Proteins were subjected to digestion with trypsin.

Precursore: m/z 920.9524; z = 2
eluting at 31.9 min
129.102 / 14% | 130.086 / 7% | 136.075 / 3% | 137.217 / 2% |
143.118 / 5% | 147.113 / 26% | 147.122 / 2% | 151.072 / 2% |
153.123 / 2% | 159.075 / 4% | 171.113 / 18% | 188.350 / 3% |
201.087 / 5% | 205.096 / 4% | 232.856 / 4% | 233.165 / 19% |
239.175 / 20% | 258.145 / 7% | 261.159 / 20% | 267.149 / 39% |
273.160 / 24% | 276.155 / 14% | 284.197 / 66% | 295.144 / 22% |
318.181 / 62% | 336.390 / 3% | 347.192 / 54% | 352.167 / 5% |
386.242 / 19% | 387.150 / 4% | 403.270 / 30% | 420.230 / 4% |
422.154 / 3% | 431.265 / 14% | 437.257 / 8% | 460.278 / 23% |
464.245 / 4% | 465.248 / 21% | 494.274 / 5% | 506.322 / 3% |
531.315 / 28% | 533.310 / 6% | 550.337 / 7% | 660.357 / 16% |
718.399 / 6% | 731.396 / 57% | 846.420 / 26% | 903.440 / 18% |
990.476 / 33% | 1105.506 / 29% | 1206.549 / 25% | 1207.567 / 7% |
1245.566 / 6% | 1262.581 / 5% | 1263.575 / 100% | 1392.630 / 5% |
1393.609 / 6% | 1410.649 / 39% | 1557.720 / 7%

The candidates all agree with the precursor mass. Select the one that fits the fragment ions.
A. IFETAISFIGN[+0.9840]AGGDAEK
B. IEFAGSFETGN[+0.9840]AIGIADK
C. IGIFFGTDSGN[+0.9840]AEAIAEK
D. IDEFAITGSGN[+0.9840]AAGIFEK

Option C, IGIFFGTDSGN[+0.9840]AEAIAEK.

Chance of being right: 0.99
Fragment assignments: 147.113 = y1 +K | 276.155 = y2 +E | 347.192 = y3 +A | 460.278 = y4 +I | 531.315 = y5 +A | 660.357 = y6 +E | 731.396 = y7 +A | 846.420 = y8 +N[+0.9840] | 903.440 = y9 +G | 990.476 = y10 +S | 1105.506 = y11 +D | 1206.549 = y12 +T | 1263.575 = y13 +G | 1410.649 = y14 +F | 1557.720 = y15 +F | 171.113 = b2 +IG | 284.197 = b3 +I | 431.265 = b4 +F | 129.102 = y1-H2O | 130.086 = y1-NH3 | 258.145 = y2-H2O | 1245.566 = y13-H2O | 1392.630 = y14-H2O | 1393.609 = y14-NH3 | 718.399 = b7-H2O | 143.118 = a2 | 403.270 = a4 | 159.075 = internal-GT | 201.087 = internal-AE | 205.096 = internal-FG | 233.165 = internal-IF-CO | 261.159 = internal-IF | 267.149 = internal-FF-CO | 295.144 = internal-FF | 318.181 = internal-GIF | 352.167 = internal-FFG | 387.150 = internal-N[+0.9840]AEA | 465.248 = internal-GIFF